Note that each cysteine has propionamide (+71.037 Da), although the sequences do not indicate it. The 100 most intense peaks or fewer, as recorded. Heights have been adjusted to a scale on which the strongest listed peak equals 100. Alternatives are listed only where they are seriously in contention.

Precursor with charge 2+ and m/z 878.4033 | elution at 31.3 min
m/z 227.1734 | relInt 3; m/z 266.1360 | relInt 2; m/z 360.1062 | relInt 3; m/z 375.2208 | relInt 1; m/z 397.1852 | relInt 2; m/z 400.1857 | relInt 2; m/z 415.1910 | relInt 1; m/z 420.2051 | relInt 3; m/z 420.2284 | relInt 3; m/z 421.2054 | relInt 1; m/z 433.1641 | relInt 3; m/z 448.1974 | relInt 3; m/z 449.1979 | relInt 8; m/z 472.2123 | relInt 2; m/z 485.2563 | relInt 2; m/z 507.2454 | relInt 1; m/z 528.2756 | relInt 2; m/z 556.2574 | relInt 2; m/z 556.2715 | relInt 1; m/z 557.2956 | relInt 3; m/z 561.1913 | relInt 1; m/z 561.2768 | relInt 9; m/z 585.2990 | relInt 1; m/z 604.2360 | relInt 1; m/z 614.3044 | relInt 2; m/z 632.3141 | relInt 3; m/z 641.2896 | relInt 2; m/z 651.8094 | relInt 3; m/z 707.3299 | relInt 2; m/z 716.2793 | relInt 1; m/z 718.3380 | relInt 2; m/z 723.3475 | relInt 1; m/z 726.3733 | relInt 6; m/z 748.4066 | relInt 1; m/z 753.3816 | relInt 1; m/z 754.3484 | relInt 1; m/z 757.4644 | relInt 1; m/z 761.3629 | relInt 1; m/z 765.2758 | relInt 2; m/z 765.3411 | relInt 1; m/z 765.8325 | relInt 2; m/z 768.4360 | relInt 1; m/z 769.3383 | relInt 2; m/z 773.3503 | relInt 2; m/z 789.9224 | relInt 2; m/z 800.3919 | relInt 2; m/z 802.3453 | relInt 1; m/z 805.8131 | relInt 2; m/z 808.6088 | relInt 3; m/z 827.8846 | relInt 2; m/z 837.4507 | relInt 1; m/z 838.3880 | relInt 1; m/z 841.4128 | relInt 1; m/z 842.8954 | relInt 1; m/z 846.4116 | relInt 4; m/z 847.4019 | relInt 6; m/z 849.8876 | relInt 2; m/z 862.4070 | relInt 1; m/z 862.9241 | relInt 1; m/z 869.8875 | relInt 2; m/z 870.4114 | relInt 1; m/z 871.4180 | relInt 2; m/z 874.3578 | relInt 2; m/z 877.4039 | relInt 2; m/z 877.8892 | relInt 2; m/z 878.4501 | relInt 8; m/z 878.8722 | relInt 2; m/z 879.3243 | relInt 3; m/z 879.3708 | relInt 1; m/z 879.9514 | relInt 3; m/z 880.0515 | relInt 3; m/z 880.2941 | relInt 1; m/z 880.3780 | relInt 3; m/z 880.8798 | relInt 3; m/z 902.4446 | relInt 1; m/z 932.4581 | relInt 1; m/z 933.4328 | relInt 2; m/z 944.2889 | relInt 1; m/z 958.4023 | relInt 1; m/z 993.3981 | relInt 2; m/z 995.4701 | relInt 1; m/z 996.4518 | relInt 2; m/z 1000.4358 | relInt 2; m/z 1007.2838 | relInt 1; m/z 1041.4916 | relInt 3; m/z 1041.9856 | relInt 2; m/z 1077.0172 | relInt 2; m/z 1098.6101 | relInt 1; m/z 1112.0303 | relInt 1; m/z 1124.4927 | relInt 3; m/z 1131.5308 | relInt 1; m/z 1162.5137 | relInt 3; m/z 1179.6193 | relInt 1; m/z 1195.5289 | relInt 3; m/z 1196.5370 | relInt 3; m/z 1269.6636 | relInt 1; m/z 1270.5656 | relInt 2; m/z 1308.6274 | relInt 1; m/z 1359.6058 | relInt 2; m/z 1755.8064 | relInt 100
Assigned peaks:
| m/z | ion |
|---|---|
| 375.22 | y3 |
| 448.20 | b4 |
| 561.28 | b5 |
| 614.30 | b6-H2O |
| 632.31 | b6 |
| 723.35 | y13^2 |
| 761.36 | b7 |
| 862.41 | b8 |
| 869.89 | precursor-NH3^2 |
| 1124.49 | y10 |
| 1131.53 | y11-CH4SO |
| 1195.53 | y11 |
| 1196.54 | y11 isotope |
| 1308.63 | y12 |
| 1755.81 | precursor |
Peptide: [Gln->pyro-Glu]-QAQHLAETGSNM[Oxidation]NDLK
P(correct): 90%
Modifications: cyclisation to pyroglutamate on the N-terminus and oxidation on M12
Calculated monoisotopic mass: 1754.7894 Da
Error: +1.5 ppm
Matched intensity: 43%
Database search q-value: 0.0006
Protein's organism: Homo sapiens
Measured neutral mass: 1754.792 Da

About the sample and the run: The sample derives from Homo sapiens. Recorded for this sample: material: cerebral cortex; clinical group: chronic traumatic encephalopathy; extract: sarkosyl-insoluble fraction. The protease here was trypsin. The spectra were recorded on timsTOF Pro.